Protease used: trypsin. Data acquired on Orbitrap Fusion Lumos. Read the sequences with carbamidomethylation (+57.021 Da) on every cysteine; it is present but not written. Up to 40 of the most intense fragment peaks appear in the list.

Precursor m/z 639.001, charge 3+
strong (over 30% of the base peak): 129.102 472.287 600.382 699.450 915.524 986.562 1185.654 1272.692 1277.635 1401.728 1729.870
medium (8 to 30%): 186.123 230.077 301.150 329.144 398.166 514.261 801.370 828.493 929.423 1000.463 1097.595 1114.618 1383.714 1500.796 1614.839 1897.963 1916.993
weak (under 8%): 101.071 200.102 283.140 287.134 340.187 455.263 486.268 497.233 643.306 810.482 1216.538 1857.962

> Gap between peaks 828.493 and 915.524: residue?
Between the peaks lies a gap of 87.031, matching serine (S), for which the residue mass is 87.032.

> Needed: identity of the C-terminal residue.
That is serine (S).

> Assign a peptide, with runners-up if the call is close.
GKDNVESAQASEVKPLRS 99%

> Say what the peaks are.
y4 at 472.287; y5 at 600.382; y6 at 699.450; y7 at 828.493; y8 at 915.524; y9 at 986.562; y10 at 1114.618; y11 at 1185.654; y12 at 1272.692; y13 at 1401.728; y14 at 1500.796; y15 at 1614.839; y16 at 1729.870; y17 at 1857.962; b2 at 186.123; b3 at 301.150; b5 at 514.261; b6 at 643.306; b8 at 801.370; b9 at 929.423; b10 at 1000.463; b12 at 1216.538; y4-NH3 at 455.263; y7-H2O at 810.482; y10-NH3 at 1097.595; y13-H2O at 1383.714; b3-H2O at 283.140; b4-NH3 at 398.166; b5-NH3 at 497.233; a5 at 486.268; internal-AQ at 200.102; internal-DN at 230.077; internal-SAQ at 287.134; internal-DNV at 329.144; imm. Q at 101.071